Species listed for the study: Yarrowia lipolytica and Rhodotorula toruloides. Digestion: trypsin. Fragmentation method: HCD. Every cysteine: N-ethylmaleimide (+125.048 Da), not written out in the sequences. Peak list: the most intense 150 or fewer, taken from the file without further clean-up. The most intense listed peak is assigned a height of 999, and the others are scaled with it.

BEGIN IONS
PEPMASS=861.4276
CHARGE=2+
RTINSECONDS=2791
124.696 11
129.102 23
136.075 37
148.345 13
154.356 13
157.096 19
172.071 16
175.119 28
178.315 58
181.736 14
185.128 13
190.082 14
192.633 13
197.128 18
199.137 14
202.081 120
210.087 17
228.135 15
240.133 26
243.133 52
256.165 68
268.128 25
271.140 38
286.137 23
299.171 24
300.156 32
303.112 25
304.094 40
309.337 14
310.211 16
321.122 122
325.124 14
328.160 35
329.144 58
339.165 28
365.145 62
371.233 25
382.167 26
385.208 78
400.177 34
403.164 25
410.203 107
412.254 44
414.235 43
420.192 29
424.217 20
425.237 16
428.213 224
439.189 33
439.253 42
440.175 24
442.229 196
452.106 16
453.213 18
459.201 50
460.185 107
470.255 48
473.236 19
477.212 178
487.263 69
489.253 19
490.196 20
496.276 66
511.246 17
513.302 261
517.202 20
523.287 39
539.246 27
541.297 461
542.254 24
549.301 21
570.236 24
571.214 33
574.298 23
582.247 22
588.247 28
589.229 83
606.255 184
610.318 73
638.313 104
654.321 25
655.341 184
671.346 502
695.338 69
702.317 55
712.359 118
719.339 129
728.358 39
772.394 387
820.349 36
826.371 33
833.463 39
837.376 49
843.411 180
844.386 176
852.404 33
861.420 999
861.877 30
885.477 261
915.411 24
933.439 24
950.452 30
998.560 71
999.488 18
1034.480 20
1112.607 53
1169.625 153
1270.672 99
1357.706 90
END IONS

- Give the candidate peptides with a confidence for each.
  SNYSTGNLLTPSPSQR
How sure: 0.99

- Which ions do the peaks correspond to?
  {"136.075": "imm(Y)", "175.119": "y1", "202.081": "b2", "268.128": "internal TPS-H2O", "286.137": "internal TPS", "365.145": "b3", "487.263": "y4", "574.298": "y5", "654.321": "y6-NH3", "671.346": "y6", "772.394": "y7", "820.349": "b8-NH3", "837.376": "b8", "861.420": "p^2", "885.477": "y8", "950.452": "b9", "998.560": "y9", "1034.480": "b10-NH3", "1112.607": "y10", "1169.625": "y11", "1270.672": "y12", "1357.706": "y13"}

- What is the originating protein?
  F-box domain-containing protein (AAT19DRAFT_10508, A0A2S9ZYX9, Rhodotorula toruloides), residues 537 to 552; it is shared, with other genes numbering 1.